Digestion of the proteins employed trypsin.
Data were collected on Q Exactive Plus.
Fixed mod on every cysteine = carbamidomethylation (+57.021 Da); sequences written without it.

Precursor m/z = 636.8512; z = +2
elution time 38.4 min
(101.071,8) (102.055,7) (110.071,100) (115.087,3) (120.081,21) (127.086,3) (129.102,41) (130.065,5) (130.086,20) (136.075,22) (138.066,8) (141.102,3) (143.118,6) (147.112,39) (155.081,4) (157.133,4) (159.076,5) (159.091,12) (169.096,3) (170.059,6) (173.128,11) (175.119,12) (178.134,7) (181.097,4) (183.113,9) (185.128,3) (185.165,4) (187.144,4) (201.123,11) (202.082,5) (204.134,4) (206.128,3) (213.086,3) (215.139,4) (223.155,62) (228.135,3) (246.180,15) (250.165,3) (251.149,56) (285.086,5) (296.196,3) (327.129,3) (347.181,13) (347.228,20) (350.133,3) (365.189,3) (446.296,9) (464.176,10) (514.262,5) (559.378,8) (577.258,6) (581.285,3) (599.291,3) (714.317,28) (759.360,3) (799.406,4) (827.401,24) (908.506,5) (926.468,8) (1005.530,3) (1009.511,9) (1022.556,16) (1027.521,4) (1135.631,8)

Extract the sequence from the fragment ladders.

Precursor m/z = 636.8512, charge = 2+, neutral mass = 1271.688 Da.

We read the y series from the C-terminus, starting from water plus a proton (19.018):
y1 147.112: +128.094 = K
y2 246.180: +99.068 = V
y3 347.228: +101.048 = T
y4 446.296: +99.068 = V
y5 559.378: +113.082 = L/I
y? 908.506: +349.128 = a gap, perhaps W + Y
y? 1022.556: +114.050 = N
y? 1135.631: +113.075 = L/I
From: last y ion; to: whole peptide (MH+); difference: 137.06 = H

b ions, from the N-terminus, starting at a proton (1.007):
b2 251.149: +250.142 = a gap, perhaps H + L/I
b3 365.189: +114.040 = N
b5 599.291: +234.102 = a gap, perhaps A + Y, or F + S, or H + P
b6 714.317: +115.026 = D
b7 827.401: +113.084 = L/I
b8 926.468: +99.067 = V
b9 1027.521: +101.053 = T
From the last b ion to the whole peptide (MH+ - H2O): 227.16 = a gap, perhaps K + V

Putting the steps together: HLN[gap 234.102]DLVTVK. This is not a full sequence. Leu and Ile weigh the same, so both are written L.

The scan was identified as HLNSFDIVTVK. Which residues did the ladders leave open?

Gap 234.102 -> SF (234.100)
Peptide mass: 1271.687 Da (calculated).

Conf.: confident, 99%
Peak identities:
y1 147.112
y2 246.180
y3 347.228
y4 446.296
y5 559.378
y8 908.506
y9 1022.556
y10 1135.631
b2 251.149
b3 365.189
b5 599.291
b6 714.317
b7 827.401
b8 926.468
b9 1027.521
b9^2+ 514.262
y1-H2O 129.102
y1-NH3 130.086
y9-NH3 1005.530
b3-H2O 347.181
b5-H2O 581.285
b9-H2O 1009.511
a2 223.155
a7 799.406
VT-CO internal 173.128
VT-H2O internal 183.113
VT internal 201.123
NS internal 202.082
LN internal 228.135
SFD internal 350.133
NSFD internal 464.176
imm H 110.071
imm F 120.081